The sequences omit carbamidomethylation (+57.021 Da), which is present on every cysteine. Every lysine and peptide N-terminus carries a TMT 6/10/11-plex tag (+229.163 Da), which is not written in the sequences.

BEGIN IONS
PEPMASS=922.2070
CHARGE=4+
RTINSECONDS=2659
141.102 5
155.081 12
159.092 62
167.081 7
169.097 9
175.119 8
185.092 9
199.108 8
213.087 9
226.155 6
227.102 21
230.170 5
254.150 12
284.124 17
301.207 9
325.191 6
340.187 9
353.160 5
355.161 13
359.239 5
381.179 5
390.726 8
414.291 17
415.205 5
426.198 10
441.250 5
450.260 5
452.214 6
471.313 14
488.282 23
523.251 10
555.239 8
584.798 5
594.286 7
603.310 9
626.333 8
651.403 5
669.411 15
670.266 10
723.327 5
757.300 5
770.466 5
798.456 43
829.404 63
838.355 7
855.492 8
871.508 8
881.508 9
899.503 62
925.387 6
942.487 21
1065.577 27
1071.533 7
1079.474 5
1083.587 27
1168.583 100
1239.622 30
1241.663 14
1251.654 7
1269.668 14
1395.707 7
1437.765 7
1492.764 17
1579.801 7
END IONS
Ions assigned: 175.119 is y1, 359.239 is y3, 488.282 is y4, 603.310 is y5, 829.404 is y7, 415.205 is y7++, 942.487 is y8, 1071.533 is y9, 1168.583 is y10, 584.798 is y10++, 1239.622 is y11, 1395.707 is y13, 1492.764 is y14, 1579.801 is y15, 301.207 is b1, 414.291 is b2, 471.313 is b3, 669.411 is b5, 798.456 is b6, 899.503 is b7, 1083.587 is b9, 1269.668 is b10, 1437.765 is b12, 651.403 is b5-H2O, 1065.577 is b9-H2O, 1251.654 is b10-H2O, 871.508 is a7, 141.102 is internal PA-CO, 155.081 is internal GP, 167.081 is internal PS-H2O, 169.097 is internal PA, 185.092 is internal PS, 199.108 is internal PT, 213.087 is internal PD, 227.102 is internal PE, 254.150 is internal PGV, 284.124 is internal APD, 340.187 is internal PEL, 355.161 is internal APDA, 381.179 is internal PAPD, 426.198 is internal PDAAA, 452.214 is internal PAPDA, 523.251 is internal PAPDAA, 555.239 is internal PDAAAE, 159.092 is W immonium, 230.170 is intact tag
Possible identities:
1) AIGPTETPSWPAPDAAAEDSPGVAPELPEDEAIR (almost certain, 99%)
Modifications: only the fixed ones | Monoisotopic mass: 3684.7998 Da | Share of listed intensity explained: 87% | Cleavages seen: 21 of 33 | Source protein: Retinol-binding protein 3 (RBP3, P10745) | Residues the ladder does not order: P4-T5, P8-S9, P11-A12, P13-D19, G22-V23, P28-E29, A32-I33

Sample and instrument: organism=Homo sapiens. Conditions of this sample: material: vitreous humor. The protein sample was treated with trypsin for digestion. Instrument and fragmentation method: Orbitrap Exploris 480, HCD.